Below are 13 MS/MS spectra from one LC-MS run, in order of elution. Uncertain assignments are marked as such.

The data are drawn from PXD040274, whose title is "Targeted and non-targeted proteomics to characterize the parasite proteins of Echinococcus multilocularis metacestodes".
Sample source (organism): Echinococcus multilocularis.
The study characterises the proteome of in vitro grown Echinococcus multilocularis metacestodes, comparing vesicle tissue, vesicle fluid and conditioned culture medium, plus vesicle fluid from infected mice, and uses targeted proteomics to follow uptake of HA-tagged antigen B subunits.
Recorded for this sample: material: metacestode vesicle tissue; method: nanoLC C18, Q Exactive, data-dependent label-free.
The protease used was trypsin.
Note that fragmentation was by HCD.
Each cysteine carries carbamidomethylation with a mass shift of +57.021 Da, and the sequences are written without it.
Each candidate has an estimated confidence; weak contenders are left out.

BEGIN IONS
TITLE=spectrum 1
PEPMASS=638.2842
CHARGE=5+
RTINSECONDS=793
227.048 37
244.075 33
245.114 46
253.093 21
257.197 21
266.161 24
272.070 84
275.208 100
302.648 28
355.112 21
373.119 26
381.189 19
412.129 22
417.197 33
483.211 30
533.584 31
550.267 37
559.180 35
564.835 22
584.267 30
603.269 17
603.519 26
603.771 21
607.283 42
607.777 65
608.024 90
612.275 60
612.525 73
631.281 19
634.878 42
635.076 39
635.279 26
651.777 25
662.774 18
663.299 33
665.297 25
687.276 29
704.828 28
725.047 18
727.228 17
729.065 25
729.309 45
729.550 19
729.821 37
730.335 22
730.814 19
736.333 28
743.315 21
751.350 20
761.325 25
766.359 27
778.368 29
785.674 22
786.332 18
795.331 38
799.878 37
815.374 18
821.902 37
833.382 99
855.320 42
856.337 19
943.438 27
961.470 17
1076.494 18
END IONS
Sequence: CQ(-nh3)TGCHKPGVGHGTEPCKHDKPADCDKK
Confidence in the match: favoured
Marked peaks:
275.21	y2
833.38	y7
272.07	b2
634.88	prec-NH3^5
607.28	y10^2
855.32	b7
635.08	prec-NH3^5+i
795.33	b15^2
550.27	y4
799.88	y13^2
559.18	PADCD internal
417.20	y7^2
244.08	a2
533.58	y13^3
483.21	GCHK internal
687.28	PADCDK internal
778.37	y21^3
736.33	y6
943.44	y16^2
635.28	prec-NH3^5+2i
373.12	b3
651.78	b12^2
665.30	y5
266.16	HK internal
785.67	b21^3
412.13	b4-H2O
355.11	b3-H2O
257.20	y2-H2O
253.09	HD internal
751.35	y12^2
730.81	b14^2
381.19	KHD internal
786.33	b15-H2O^2
815.37	y7-H2O
1076.49	y9
727.23	b6
961.47	y8

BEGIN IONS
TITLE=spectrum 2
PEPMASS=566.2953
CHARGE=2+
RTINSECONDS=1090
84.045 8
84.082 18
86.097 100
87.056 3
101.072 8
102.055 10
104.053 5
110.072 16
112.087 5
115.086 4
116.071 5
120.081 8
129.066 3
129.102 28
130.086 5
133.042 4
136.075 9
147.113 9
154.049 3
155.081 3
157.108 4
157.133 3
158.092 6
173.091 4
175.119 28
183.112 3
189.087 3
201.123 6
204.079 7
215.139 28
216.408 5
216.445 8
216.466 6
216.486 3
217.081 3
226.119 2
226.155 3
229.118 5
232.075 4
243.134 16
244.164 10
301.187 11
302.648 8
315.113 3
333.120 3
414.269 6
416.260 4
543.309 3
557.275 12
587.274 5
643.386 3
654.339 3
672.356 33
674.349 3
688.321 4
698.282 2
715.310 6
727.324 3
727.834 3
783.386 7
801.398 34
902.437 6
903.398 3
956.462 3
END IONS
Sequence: no reliable match

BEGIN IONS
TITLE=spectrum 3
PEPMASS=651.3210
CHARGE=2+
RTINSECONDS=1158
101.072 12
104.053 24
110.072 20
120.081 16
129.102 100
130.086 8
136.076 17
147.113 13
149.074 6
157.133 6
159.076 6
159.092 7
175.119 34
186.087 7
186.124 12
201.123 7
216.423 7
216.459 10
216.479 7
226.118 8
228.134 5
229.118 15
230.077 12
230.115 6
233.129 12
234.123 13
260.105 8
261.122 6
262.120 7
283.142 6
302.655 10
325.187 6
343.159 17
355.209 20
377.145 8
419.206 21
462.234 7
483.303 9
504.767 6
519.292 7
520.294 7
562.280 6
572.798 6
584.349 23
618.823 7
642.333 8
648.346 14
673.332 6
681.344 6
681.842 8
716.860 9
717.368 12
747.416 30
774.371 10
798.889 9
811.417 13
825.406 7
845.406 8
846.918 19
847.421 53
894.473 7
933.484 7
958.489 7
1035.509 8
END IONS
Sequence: IDNFYTKPM(ox)R isolated at M+1
Confidence in the match: secure
Modified residues: oxidation on M9
Marked peaks:
175.12	y1
747.42	y6-CH4SO
104.05	Imm-M
584.35	y5-CH4SO
419.21	y3
355.21	y3-CH4SO
343.16	b3
136.08	Imm-Y
120.08	Imm-F
229.12	b2
648.35	y5
811.42	y6
483.30	y4-CH4SO
377.15	DNF internal
201.12	a2
958.49	y7
618.82	prec-CH4SO^2

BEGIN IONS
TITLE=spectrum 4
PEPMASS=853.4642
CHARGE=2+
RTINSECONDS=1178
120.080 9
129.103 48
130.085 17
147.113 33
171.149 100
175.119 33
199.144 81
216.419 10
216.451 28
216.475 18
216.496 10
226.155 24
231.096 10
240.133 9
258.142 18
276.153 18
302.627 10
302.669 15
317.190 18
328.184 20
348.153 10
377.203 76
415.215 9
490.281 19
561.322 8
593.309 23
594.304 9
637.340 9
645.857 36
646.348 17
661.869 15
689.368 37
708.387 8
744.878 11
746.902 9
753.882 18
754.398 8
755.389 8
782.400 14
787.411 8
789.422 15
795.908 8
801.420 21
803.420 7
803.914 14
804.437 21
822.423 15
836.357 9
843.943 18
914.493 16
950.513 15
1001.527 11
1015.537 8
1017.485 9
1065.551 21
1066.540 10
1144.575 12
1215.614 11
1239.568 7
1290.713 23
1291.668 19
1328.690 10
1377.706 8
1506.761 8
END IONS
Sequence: VVESPKDKNFAITEK isolated at M+1
Confidence in the match: secure
Modified residues: none
Marked peaks:
171.15	a2
199.14	b2
377.20	y3
129.10	y1-H2O
689.37	y12^2
645.86	y11^2
147.11	y1
226.16	PK internal
1290.71	y11
1065.55	y9
804.44	y7-H2O
328.18	b3
490.28	y4
843.94	prec-H2O^2
258.14	y2-H2O
276.15	y2
753.88	y13^2
130.09	y1-NH3
950.51	y8
822.42	y7
1144.58	b10
1215.61	b11
744.88	y13-H2O^2
1328.69	b12
231.10	TE internal
637.34	y11-NH3^2
415.22	b4
120.08	Imm-F
1506.76	y13
561.32	y5
1377.71	y12
755.39	b7
708.39	y6
803.42	y14^2

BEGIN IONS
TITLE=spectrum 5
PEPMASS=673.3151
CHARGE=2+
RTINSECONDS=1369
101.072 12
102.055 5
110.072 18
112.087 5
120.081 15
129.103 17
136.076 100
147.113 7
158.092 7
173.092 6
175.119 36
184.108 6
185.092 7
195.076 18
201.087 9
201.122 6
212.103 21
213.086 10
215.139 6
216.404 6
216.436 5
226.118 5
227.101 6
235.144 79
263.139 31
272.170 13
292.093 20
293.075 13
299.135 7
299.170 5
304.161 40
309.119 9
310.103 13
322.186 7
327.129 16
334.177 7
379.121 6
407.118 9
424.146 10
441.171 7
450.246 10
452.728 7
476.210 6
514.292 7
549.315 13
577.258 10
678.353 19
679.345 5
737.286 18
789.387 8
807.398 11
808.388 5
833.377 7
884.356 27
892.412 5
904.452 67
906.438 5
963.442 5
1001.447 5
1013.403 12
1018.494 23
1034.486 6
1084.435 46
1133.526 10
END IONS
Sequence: NPDNPEEVQFR isolated at M+1
Confidence in the match: secure
Modified residues: none
Marked peaks:
904.45	y7
175.12	y1
1018.49	y8
212.10	b2
678.35	y5
195.08	b2-NH3
327.13	b3
120.08	Imm-F
310.10	b3-NH3
549.32	y4
101.07	Imm-Q
807.40	y6
424.15	b4-NH3
450.25	y3
1133.53	y9
309.12	b3-H2O
789.39	y6-H2O
441.17	b4
322.19	y2
158.09	y1-NH3
299.14	a3
452.73	y7^2
184.11	a2
112.09	Imm-R-NH3
102.06	Imm-E

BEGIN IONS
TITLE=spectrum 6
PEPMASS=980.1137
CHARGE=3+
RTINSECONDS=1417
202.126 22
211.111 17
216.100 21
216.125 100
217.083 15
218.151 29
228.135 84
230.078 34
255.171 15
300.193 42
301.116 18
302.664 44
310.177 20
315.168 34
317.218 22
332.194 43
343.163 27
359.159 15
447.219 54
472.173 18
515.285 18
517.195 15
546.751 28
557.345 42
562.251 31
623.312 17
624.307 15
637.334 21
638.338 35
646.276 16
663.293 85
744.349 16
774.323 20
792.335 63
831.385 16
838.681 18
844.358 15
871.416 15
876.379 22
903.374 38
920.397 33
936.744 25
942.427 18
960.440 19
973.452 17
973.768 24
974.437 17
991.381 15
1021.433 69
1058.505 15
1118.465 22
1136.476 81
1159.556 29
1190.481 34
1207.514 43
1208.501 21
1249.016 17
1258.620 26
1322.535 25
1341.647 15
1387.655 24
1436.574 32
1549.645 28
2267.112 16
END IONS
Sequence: SLVQSGDTEKNVELNDADTQETDDNAK isolated at M+2
Confidence in the match: secure
Modified residues: none
Marked peaks:
663.29	y6
228.14	VQ internal
1136.48	y10
1021.43	y9
792.34	y7
447.22	y4
332.19	y3
1207.51	y11
300.19	b3
903.37	y8-NH3
315.17	y3-NH3
230.08	ND internal
1190.48	y11-NH3
920.40	y8
1436.57	y13
562.25	y5
218.15	y2
1159.56	b11
1549.65	y14
343.16	NVE internal
1258.62	b12
1322.54	y12
1387.66	b13
973.77	prec-NH3^3
1118.47	y10-H2O
216.10	QS internal
774.32	y7-H2O
301.12	NDA internal
515.29	b5
973.45	prec-H2O^3
646.28	y6-NH3
359.16	TQE internal
217.08	DT internal

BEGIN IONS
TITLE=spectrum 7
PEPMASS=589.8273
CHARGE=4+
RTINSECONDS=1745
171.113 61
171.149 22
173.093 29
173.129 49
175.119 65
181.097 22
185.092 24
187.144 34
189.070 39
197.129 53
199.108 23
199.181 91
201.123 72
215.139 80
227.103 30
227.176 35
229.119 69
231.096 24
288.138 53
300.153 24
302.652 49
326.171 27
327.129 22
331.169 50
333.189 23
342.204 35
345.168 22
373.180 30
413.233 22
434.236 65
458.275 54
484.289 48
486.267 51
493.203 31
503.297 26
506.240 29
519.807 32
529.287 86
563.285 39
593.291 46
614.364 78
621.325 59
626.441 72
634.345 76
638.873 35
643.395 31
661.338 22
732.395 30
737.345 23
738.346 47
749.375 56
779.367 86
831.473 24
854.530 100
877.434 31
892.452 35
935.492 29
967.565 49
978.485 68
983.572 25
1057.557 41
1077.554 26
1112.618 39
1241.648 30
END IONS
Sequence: RESIKPTTLIHVTQDSLTASR isolated at M+3
Confidence in the match: secure
Modified residues: none
Marked peaks:
614.36	b5
634.35	y6
978.49	y9
434.24	y4
175.12	y1
749.38	y7
458.28	a4
486.27	b4
638.87	b11^2
877.43	y8
373.18	b3
1077.55	y10
300.15	PTT internal
333.19	y3

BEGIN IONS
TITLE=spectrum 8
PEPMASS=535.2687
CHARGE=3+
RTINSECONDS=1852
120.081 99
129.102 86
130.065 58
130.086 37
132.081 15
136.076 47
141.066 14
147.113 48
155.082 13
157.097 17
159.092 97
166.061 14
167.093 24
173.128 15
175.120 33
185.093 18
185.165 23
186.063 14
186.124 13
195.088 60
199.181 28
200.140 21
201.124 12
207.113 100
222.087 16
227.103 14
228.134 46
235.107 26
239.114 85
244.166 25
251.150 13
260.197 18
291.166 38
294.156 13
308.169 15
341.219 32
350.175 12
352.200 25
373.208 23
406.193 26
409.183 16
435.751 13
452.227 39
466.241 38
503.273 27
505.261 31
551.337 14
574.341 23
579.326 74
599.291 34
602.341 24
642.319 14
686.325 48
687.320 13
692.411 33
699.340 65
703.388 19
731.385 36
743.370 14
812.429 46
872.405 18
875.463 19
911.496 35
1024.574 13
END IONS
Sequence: FRQAVEWSFYNR isolated at M+1
Confidence in the match: secure
Modified residues: none
Marked peaks:
120.08	Imm-F
159.09	Imm-W
686.33	y5
136.08	Imm-Y
452.23	y3
731.39	b6
599.29	y4
175.12	y1
503.27	b4
602.34	b5
703.39	a6
872.41	y6

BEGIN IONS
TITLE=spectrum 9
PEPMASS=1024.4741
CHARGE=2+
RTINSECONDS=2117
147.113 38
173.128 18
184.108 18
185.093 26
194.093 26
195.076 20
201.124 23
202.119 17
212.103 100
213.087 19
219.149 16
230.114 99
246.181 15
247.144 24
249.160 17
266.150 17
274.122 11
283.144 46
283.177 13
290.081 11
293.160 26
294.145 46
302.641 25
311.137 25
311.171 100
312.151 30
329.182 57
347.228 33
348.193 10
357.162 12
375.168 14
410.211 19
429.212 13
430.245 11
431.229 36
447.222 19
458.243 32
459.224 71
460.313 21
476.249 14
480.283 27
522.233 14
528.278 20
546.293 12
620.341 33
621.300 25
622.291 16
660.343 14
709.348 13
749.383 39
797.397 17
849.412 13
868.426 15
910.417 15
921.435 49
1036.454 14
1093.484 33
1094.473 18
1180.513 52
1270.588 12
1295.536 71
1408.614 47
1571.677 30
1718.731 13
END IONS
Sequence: QTVFYLDSGDGDECLTVK isolated at M+1
Confidence in the match: secure
Modified residues: only the fixed ones
Marked peaks:
311.17	b3-H2O
212.10	b2-H2O
230.11	b2
459.22	b4-NH3
1295.54	y12
329.18	b3
1180.51	y11
921.44	y8
1408.61	y13
283.14	FY-CO internal
749.38	y6
147.11	y1
1093.48	y10
347.23	y3
620.34	y5
458.24	b4-H2O
1571.68	y14
312.15	b3-NH3
311.14	FY internal
621.30	b5-H2O
247.14	VF internal
201.12	TV internal
460.31	y4
213.09	b2-NH3
173.13	TV-CO internal
202.12	a2
219.15	VF-CO internal
622.29	b5-NH3
246.18	y2
476.25	b4
375.17	CLT internal
1036.45	y9
1718.73	y15
849.41	b7-H2O
274.12	CL internal
290.08	EC internal
348.19	TVF internal

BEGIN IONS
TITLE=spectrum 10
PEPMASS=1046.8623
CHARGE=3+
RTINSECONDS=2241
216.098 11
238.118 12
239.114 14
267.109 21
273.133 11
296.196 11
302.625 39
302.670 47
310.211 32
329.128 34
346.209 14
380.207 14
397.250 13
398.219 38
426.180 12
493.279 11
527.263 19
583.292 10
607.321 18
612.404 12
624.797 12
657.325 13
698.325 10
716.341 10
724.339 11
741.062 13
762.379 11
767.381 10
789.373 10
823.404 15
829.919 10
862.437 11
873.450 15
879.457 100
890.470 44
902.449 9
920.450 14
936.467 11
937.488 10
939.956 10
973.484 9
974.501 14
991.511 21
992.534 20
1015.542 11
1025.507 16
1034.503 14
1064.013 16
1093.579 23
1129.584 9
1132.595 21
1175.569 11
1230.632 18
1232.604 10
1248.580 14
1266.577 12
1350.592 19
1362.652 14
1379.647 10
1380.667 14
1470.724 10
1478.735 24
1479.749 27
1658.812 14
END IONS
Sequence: FIHEFDGTKCDPIVFVHTIPGYQSSIK isolated at M+3
Confidence in the match: probable
Modified residues: only the fixed ones
Marked peaks:
879.46	y8
398.22	b3
310.21	PIV internal
1093.58	y10
992.53	y9
527.26	b4
1350.59	b11
1230.63	y11
607.32	y11-NH3^2
1064.01	b18-NH3^2
380.21	b3-H2O
862.44	y8-NH3

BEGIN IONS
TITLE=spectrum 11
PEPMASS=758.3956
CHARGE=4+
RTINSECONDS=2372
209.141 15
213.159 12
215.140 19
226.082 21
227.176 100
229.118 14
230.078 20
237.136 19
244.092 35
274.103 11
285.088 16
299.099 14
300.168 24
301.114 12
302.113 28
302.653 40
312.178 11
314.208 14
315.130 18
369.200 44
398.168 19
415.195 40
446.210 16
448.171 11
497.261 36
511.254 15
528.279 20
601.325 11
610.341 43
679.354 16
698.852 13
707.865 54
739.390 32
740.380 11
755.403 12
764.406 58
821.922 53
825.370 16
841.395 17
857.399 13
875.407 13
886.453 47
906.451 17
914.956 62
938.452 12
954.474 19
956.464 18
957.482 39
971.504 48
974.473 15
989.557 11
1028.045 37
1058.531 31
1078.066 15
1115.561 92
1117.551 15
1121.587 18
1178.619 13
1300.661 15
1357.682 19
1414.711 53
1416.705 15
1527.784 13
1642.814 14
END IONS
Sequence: LISSSADNSVILWDIGGGKGTAFELQGHR isolated at M+2
Confidence in the match: secure
Modified residues: none
Marked peaks:
227.18	b2
1115.56	y10
914.96	y17^2
764.41	y15^2
707.87	y14^2
821.92	y16^2
1414.71	y14
971.50	y18^2
886.45	y7
369.20	y3
610.34	y5
415.20	LWD internal
957.48	y8
1028.05	y19^2
497.26	y4
739.39	y6
1058.53	y9
302.11	WD internal
300.17	GGGK internal
230.08	DN internal
528.28	ILWD internal
1357.68	y13
956.46	b10-H2O
906.45	y17-NH3^2
679.35	y13^2
974.47	b10
1300.66	y12
229.12	DI internal
1642.81	y16
314.21	b3
857.40	b9-H2O
698.85	y14-H2O^2
875.41	b9
1527.78	y15
301.11	ADN internal
755.40	y15-H2O^2
213.16	VI internal
274.10	SAD internal
312.18	y2

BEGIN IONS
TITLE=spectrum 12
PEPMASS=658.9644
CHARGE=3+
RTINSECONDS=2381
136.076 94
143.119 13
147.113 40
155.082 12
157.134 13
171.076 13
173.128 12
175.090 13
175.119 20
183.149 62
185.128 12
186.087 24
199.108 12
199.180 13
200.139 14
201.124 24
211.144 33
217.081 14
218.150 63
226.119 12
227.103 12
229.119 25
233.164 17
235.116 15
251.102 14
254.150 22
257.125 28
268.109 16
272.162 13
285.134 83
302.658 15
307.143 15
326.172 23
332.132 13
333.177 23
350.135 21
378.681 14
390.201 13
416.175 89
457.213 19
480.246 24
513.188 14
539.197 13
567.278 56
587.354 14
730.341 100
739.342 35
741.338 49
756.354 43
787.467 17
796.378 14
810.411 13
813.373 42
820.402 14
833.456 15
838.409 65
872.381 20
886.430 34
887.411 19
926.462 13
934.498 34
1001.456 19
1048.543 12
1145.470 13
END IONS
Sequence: FHMPLDMTDGVYSFDAK isolated at M+1
Confidence in the match: secure
Modified residues: none
Marked peaks:
730.34	y6
136.08	Imm-Y
416.18	b3
285.13	b2
218.15	y2
183.15	PL-CO internal
567.28	y5
741.34	b6
147.11	y1
886.43	y8
211.14	PL internal
229.12	LD internal
201.12	y2-NH3
480.25	y4
333.18	y3
326.17	PLD internal
350.14	SFD internal
872.38	b7
457.21	MPLD internal
1001.46	y9
217.08	TD internal
251.10	YS internal
200.14	y2-H2O
1145.47	b10

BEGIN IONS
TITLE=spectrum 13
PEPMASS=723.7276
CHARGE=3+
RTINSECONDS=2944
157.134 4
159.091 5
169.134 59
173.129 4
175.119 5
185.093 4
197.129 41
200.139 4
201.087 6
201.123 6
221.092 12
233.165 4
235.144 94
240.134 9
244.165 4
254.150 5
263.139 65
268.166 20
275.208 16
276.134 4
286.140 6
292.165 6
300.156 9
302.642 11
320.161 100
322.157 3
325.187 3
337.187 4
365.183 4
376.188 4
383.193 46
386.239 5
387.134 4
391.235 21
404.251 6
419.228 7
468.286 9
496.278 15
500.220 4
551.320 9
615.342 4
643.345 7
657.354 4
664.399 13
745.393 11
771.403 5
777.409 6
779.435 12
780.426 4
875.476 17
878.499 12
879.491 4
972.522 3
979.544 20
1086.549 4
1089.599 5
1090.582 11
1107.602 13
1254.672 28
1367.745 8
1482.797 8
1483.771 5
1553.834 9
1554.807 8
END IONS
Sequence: VYGVPVADLFQTVDLFEKK isolated at M+1
Confidence in the match: secure
Modified residues: none
Marked peaks:
320.16	b3
235.14	a2
263.14	b2
169.13	VP-CO internal
383.19	PVAD internal
197.13	VP internal
1254.67	y10
391.24	a4
979.54	y8
268.17	PVA internal
875.48	y15^2
275.21	y2
496.28	PVADL internal
1107.60	y9
664.40	y5
779.44	y6
221.09	YG internal
878.50	y7
1090.58	y9-NH3
1553.83	y13
300.16	ADL internal
551.32	y4
1482.80	y12
1367.75	y11
419.23	b4
643.35	PVADLF internal
292.17	a3
777.41	y13^2
201.12	TV internal
286.14	VAD internal
404.25	y3
386.24	y3-H2O
254.15	GVP internal
1089.60	y9-H2O
376.19	DLF internal
615.34	b6
173.13	TV-CO internal
276.13	FQ internal